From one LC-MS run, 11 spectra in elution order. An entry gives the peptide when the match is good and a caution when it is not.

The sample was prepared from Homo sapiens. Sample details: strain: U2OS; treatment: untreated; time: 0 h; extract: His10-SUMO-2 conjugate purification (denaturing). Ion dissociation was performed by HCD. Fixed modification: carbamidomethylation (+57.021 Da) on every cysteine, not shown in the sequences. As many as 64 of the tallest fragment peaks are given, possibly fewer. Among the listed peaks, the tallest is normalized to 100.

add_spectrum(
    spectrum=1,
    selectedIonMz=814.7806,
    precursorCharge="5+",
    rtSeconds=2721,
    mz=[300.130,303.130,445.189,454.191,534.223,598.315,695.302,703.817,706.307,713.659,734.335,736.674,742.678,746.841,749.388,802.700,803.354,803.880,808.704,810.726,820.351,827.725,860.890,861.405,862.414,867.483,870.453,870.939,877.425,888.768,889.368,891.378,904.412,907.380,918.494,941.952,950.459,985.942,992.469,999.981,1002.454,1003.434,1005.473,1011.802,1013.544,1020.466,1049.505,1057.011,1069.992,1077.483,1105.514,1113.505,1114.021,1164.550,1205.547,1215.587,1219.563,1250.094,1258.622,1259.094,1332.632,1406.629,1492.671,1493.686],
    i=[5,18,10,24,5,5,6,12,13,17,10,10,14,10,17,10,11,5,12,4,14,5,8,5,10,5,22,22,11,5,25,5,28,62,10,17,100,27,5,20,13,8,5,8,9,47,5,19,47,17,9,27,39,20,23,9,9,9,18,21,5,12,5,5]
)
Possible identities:
1. KFDEGENSLGQNSFSTTN(+0.98)NVCNQNQEIASRHSSLKQ, 0.50
2. KFDEGENSLGQNSFSTTNNVCNQNQEIASRHSSLKQ isolated at M+1, 0.30
3. KFDEGENSLGQNSFSTTNN(+0.98)VCNQNQEIASRHSSLKQ, 0.10
Peak identities (best match): 300.130 internal-GQN | 445.189 b8-H2O++ | 454.191 b8++ | 695.302 b13-NH3++ | 703.817 b13++ | 706.307 b6 | 749.388 y13++ | 810.726 y21+++ | 820.351 b7 | 870.453 y15++ | 888.768 y23+++ | 889.368 b8-H2O | 907.380 b8 | 941.952 y16-NH3++ | 950.459 y16++ | 992.469 a9 | 999.981 y17++ | 1002.454 b9-H2O | 1003.434 b9-NH3 | 1013.544 y9 | 1020.466 b9 | 1057.011 y18++ | 1077.483 b10 | 1105.514 y19-H2O++ | 1205.547 b11 | 1215.587 y21++ | 1250.094 y22-H2O++ | 1259.094 y22++ | 1332.632 y23++ | 1406.629 b13

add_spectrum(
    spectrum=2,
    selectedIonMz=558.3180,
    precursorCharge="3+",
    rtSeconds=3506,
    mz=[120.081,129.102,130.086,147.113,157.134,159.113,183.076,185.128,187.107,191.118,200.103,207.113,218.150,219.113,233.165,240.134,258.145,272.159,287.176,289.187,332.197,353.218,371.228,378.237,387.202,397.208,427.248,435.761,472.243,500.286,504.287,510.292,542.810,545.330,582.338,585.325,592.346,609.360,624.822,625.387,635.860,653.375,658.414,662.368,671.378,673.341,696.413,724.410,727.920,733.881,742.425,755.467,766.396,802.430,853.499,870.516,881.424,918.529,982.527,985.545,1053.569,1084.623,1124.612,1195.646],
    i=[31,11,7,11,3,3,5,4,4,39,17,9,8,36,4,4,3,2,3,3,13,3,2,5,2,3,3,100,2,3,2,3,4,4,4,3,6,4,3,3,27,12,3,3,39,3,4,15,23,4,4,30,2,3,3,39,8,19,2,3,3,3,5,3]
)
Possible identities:
1. AFLASVVDPRVASAAAK, 0.99
Elemental formula: C75H125N21O22 | Backbone bonds with an ion: 10 of 16
Peak identities: 120.081 F immonium | 129.102 y1-H2O | 130.086 y1-NH3 | 147.113 y1 | 157.134 internal-LA-CO | 159.113 internal-SV-CO | 185.128 internal-LA | 187.107 internal-SV | 191.118 a2 | 218.150 y2 | 219.113 b2 | 240.134 internal-ASV-H2O | 258.145 internal-ASV | 272.159 y3-NH3 | 289.187 y3 | 332.197 b3 | 371.228 internal-LASV | 427.248 y9-NH3++ | 435.761 y9++ | 500.286 y6-H2O | 542.810 y11++ | 582.338 internal-PRVASA | 592.346 y12++ | 635.860 y13++ | 662.368 y14-H2O++ | 671.378 y14++ | 727.920 y15++ | 870.516 y9 | 985.545 y10

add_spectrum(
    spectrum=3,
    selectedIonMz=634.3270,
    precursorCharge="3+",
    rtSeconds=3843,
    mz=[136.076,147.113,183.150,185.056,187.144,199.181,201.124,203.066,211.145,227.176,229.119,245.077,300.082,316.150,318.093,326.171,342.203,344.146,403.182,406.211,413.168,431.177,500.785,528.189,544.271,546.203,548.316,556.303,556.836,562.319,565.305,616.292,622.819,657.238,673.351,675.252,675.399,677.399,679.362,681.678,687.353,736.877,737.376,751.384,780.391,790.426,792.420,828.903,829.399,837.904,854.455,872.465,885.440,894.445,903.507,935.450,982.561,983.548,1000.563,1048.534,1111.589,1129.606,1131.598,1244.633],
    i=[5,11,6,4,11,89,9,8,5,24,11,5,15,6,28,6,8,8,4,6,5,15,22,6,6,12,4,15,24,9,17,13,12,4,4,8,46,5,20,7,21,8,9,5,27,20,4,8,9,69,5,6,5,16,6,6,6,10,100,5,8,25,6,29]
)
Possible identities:
1. LLDSDLDEPIDLRCVK, 0.99
Elemental formula: C81H137N21O29S | Backbone bonds with an ion: 14 of 15
Peak identities: 147.113 y1 | 183.150 internal-PI-CO | 185.056 internal-DS-H2O | 199.181 a2 | 201.124 internal-LD-CO | 203.066 internal-DS | 211.145 internal-PI | 227.176 b2 | 229.119 internal-LD | 245.077 internal-DE | 300.082 internal-DSD-H2O | 316.150 internal-LDS | 318.093 internal-DSD | 326.171 internal-PID | 342.203 b3 | 344.146 internal-DLD | 406.211 y3 | 431.177 internal-LDSD | 500.785 y8++ | 556.303 y9-H2O++ | 562.319 y4 | 565.305 y9++ | 622.819 y10++ | 675.399 y5 | 679.362 y11++ | 736.877 y12++ | 737.376 y12++ 13C | 780.391 y13++ | 790.426 y6 | 828.903 y14-H2O++ | 829.399 y14-NH3++ | 837.904 y14++ | 885.440 y15-H2O++ | 894.445 y15++ | 903.507 y7 | 982.561 y8-H2O | 1000.563 y8 | 1111.589 y9-H2O | 1129.606 y9 | 1244.633 y10

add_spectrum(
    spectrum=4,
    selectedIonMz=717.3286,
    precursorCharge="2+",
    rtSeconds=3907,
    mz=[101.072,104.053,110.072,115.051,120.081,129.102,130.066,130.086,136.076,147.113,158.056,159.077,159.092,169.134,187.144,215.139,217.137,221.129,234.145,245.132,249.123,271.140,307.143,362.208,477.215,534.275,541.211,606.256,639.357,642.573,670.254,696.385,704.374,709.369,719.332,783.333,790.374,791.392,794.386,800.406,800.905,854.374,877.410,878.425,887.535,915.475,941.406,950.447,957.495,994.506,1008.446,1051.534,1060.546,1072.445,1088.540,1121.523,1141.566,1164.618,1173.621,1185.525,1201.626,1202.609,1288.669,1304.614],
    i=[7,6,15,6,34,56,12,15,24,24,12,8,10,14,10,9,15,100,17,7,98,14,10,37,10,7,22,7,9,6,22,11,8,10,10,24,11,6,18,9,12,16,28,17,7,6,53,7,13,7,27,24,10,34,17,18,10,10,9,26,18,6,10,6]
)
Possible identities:
1. TFLMSALESM(+15.99)CK, 0.99
Elemental formula: C60H100N14O20S3 | Backbone bonds with an ion: 9 of 11
Peak identities: 104.053 M immonium | 120.081 F immonium | 129.102 y1-H2O | 130.086 y1-NH3 | 147.113 y1 | 159.077 internal-SA | 217.137 internal-LM-CO | 221.129 a2 | 245.132 internal-LM | 249.123 b2 | 307.143 y2 | 362.208 b3 | 477.215 y4-CH4SO | 541.211 y4 | 606.256 y5-CH4SO | 670.254 y5 | 783.333 y6 | 790.374 y7-CH4SO | 854.374 y7 | 877.410 y8-CH4SO | 941.406 y8 | 1008.446 y9-CH4SO | 1072.445 y9 | 1185.525 y10

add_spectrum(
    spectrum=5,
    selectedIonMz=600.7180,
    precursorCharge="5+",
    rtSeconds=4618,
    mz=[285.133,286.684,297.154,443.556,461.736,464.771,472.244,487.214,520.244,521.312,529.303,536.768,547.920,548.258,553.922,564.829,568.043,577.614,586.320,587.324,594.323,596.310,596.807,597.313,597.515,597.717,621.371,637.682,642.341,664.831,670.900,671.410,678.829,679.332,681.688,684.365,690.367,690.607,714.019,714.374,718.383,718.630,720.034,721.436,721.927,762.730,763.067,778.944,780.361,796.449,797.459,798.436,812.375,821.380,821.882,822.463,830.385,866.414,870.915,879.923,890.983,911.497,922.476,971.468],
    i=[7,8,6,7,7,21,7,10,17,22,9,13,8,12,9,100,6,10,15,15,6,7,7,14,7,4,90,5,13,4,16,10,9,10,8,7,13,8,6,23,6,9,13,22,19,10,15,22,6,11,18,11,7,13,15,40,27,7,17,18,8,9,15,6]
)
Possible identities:
1. (+42.01)-SLSRDLKDDFHSDTVLSILNEQRIR, 0.99
Elemental formula: C128H211N39O44 | Backbone bonds with an ion: 14 of 24
Peak identities: 285.133 internal-FH | 286.684 y4++ | 464.771 y7++ | 472.244 internal-DLKD | 520.244 b13+++ | 521.312 y8++ | 536.768 b9++ | 553.922 b14+++ | 564.829 y9++ | 594.323 y15+++ | 597.313 precursor-NH3^5 | 597.515 precursor-NH3^5 13C | 597.717 precursor-NH3^5 13C2 | 621.371 y10++ | 670.900 y11++ | 678.829 b11++ | 679.332 b11++ 13C | 681.688 y17+++ | 714.374 b6 | 720.034 y18+++ | 721.436 y12++ | 762.730 y19+++ | 763.067 y19+++ 13C | 778.944 y13++ | 798.436 y6-NH3 | 821.380 b14-H2O++ | 821.882 b14-NH3++ | 822.463 y14++ | 830.385 b14++ | 870.915 b15-H2O++ | 879.923 b15++ | 890.983 y15++ | 911.497 y7-NH3 | 971.468 b17-NH3++

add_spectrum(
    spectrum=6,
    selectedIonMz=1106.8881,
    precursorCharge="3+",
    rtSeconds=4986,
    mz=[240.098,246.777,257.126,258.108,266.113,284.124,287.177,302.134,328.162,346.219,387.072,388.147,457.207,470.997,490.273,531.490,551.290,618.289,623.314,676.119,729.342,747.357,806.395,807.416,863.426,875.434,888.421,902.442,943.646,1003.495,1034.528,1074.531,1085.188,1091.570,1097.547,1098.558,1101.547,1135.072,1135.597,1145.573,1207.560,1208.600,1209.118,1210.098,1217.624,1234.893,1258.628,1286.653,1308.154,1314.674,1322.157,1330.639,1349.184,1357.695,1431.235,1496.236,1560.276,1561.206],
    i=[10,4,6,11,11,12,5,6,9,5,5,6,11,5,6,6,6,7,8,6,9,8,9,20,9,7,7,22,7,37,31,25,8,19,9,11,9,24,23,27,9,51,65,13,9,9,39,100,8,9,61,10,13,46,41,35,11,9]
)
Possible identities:
1. AQQEFAAGVFSNPAVRTAAANAAAGAAENAFRAP isolated at M+1, 0.90
Elemental formula: C144H221N45O46 | Backbone bonds with an ion: 15 of 33
Peak identities: 240.098 internal-QE-H2O | 257.126 internal-QQ | 258.108 internal-QE | 328.162 b3 | 457.207 b4 | 490.273 y4 | 875.434 y8 | 902.442 b9 | 1003.495 y10 | 1034.528 y22++ | 1074.531 y11 | 1091.570 y23++ | 1135.072 y24++ | 1145.573 y12 | 1208.600 y25++ | 1286.653 y27++ | 1322.157 b28++ | 1330.639 y14 | 1349.184 y29-NH3++ | 1357.695 y29++ | 1431.235 y30++

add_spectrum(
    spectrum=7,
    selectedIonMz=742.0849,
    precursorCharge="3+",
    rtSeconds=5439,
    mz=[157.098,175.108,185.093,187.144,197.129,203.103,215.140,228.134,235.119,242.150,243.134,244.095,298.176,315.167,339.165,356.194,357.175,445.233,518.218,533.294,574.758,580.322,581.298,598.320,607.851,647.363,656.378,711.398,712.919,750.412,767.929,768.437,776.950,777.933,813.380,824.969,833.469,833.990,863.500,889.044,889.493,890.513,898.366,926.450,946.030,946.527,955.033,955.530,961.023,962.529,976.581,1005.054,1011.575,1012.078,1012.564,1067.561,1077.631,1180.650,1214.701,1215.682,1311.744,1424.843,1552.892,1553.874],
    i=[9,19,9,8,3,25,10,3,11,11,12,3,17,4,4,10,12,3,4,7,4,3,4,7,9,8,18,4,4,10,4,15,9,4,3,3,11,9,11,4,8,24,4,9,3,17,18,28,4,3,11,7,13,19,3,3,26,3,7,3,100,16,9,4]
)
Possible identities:
1. TTIENIQLPHTLLSRFDLI, 0.99
Elemental formula: C101H166N26O30 | Backbone bonds with an ion: 11 of 18
Peak identities: 175.108 a2 | 185.093 b2-H2O | 187.144 internal-TI-CO | 197.129 internal-TI-H2O | 203.103 b2 | 215.140 internal-TI | 228.134 internal-NI | 235.119 internal-PH | 242.150 internal-IQ | 243.134 internal-IE | 244.095 internal-EN | 298.176 b3-H2O | 339.165 internal-IEN-H2O | 356.194 internal-NIQ | 357.175 internal-IEN | 445.233 b4 | 607.851 y10++ | 647.363 y11-H2O++ | 656.378 y11++ | 712.919 y12++ | 750.412 y6 | 768.437 y13-NH3++ | 776.950 y13++ | 824.969 y14-NH3++ | 863.500 y7 | 890.513 y15++ | 946.030 y16-H2O++ | 946.527 y16-NH3++ | 955.033 y16++ | 955.530 y16++ 13C | 976.581 y8 | 1011.575 y17++ | 1012.078 y17++ 13C | 1077.631 y9 | 1214.701 y10 | 1311.744 y11 | 1424.843 y12 | 1552.892 y13

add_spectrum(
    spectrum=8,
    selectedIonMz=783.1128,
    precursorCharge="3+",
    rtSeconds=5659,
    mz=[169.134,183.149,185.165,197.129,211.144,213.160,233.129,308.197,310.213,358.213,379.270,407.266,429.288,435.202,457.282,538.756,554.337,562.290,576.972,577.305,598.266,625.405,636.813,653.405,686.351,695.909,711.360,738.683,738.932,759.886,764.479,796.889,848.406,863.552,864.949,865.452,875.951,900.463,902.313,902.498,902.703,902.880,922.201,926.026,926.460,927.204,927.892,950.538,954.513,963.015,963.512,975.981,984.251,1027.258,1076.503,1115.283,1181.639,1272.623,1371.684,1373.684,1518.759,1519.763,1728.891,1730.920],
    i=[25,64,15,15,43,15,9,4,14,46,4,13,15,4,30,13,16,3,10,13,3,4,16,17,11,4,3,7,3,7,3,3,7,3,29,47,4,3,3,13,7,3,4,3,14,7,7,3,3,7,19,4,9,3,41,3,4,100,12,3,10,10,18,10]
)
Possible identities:
1. VLPIPVPIFVPVPMHLYCQK, 0.90
Elemental formula: C114H179N25O24S2 | Backbone bonds with an ion: 12 of 19
Peak identities: 185.165 a2 | 213.160 b2 | 308.197 internal-PIP | 310.213 b3 | 358.213 internal-PIF | 407.266 internal-PIPV | 435.202 y3 | 457.282 internal-VPIF | 538.756 y8++ | 554.337 internal-PVPIF | 598.266 y4 | 636.813 y10++ | 653.405 internal-PVPIFV | 686.351 y11++ | 711.360 y5 | 759.886 y12++ | 848.406 y6 | 864.949 y14++ | 865.452 y14++ 13C | 963.015 y16++ | 1076.503 y8 | 1272.623 y10 | 1371.684 y11 | 1518.759 y12 | 1519.763 y12 13C | 1728.891 y14

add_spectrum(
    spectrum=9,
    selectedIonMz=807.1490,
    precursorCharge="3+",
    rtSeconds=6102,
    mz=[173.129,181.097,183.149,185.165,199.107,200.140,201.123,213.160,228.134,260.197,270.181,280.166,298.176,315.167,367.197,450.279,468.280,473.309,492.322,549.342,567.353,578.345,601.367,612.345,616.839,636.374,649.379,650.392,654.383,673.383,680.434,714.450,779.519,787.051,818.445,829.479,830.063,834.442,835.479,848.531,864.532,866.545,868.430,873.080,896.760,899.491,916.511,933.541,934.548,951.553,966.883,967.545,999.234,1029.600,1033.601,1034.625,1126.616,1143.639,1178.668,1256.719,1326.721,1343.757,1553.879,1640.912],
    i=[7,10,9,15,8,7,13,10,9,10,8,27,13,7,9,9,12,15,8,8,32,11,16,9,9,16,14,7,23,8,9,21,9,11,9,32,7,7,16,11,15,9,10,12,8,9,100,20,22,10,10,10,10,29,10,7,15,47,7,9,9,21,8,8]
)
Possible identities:
1. VLPTVGLVSPISINLSDIQNVLK, 0.99
Elemental formula: C110H191N27O33 | Backbone bonds with an ion: 15 of 22
Peak identities: 173.129 internal-TV-CO | 181.097 internal-PT-H2O | 185.165 a2 | 199.107 internal-PT | 200.140 internal-IN-CO | 201.123 internal-TV | 213.160 b2 | 228.134 internal-IN | 260.197 y2 | 270.181 internal-VGL | 280.166 internal-PTV-H2O | 298.176 internal-PTV | 315.167 internal-SIN | 468.280 internal-PTVGL | 473.309 y4 | 492.322 b5-H2O | 549.342 b6-H2O | 567.353 b6 | 601.367 y5 | 680.434 b7 | 714.450 y6 | 829.479 y7 | 848.531 b9-H2O | 899.491 y8-NH3 | 916.511 y8 | 1029.600 y9 | 1126.616 y10-NH3 | 1143.639 y10 | 1256.719 y11 | 1326.721 y12-NH3 | 1343.757 y12 | 1553.879 y14 | 1640.912 y15

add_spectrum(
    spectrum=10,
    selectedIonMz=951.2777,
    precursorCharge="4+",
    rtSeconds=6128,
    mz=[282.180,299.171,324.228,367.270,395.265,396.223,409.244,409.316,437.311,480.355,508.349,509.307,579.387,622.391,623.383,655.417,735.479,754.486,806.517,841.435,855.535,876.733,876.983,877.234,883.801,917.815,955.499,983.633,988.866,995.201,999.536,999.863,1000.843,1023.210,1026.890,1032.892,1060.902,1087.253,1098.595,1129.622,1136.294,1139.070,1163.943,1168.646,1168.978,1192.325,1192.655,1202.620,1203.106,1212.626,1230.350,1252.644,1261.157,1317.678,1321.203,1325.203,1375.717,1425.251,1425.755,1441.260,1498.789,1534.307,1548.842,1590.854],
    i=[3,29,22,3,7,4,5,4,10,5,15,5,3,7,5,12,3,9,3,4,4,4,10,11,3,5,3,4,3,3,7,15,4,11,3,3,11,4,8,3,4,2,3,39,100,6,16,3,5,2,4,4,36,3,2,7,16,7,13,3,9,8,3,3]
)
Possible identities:
1. (+43.01)-ALAPLLLAFVTKPNSALESCSFARHSLLQTLYKV, 0.90
Elemental formula: C174H281N45O48S | Backbone bonds with an ion: 15 of 33
Peak identities: 282.180 internal-LAP | 299.171 b3 | 324.228 internal-PLL | 395.265 internal-LAPL | 396.223 b4 | 409.244 y3 | 437.311 internal-PLLL | 508.349 internal-PLLLA | 509.307 b5 | 622.391 b6 | 623.383 y5 | 655.417 internal-PLLLAF | 735.479 b7 | 806.517 b8 | 876.733 y31++++ | 876.983 y31++++ 13C | 877.234 y31++++ 13C2 | 883.801 y23+++ | 955.499 y16++ | 999.536 y26+++ | 999.863 y26+++ 13C | 1023.210 y27+++ | 1060.902 y28+++ | 1098.595 y29+++ | 1136.294 y30+++ | 1168.646 y31+++ | 1168.978 y31+++ 13C | 1192.325 y32+++ | 1192.655 y32+++ 13C | 1212.626 y21++ | 1252.644 y22-NH3++ | 1261.157 y22++ | 1325.203 y23++ | 1375.717 y24++ | 1425.251 y25++ | 1425.755 y25++ 13C | 1498.789 y26++ | 1534.307 y27++ | 1590.854 y28++

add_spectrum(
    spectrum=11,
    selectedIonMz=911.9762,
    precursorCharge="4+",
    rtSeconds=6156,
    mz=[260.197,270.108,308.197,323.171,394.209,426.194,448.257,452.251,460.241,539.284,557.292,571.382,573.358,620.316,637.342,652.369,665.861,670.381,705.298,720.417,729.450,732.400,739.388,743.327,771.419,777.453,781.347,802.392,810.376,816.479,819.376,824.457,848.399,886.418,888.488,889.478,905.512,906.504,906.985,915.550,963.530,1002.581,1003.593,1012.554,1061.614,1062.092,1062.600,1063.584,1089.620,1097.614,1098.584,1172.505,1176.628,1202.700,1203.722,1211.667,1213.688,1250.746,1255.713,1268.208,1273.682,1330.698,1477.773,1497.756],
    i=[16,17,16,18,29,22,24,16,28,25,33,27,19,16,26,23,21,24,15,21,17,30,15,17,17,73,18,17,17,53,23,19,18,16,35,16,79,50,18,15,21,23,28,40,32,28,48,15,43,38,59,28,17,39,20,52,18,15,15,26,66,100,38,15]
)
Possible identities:
1. SLGEGLITAGAQLVELDLSDNAFGPDGVQGFEALLK, 0.90
Elemental formula: C162H258N40O55 | Backbone bonds with an ion: 15 of 35
Peak identities: 260.197 y2 | 270.108 internal-GPD | 426.194 b5-H2O | 539.284 b6-H2O | 557.292 b6 | 573.358 y5 | 637.342 y12++ | 652.369 b7-H2O | 665.861 y13++ | 670.381 b7 | 720.417 y6 | 739.388 y14++ | 771.419 b8 | 777.453 y7 | 824.457 b9-H2O | 888.488 y8-NH3 | 905.512 y8 | 1061.614 y10 | 1098.584 b12 | 1176.628 y11 | 1211.667 b13 | 1273.682 y12 | 1330.698 y13 | 1477.773 y14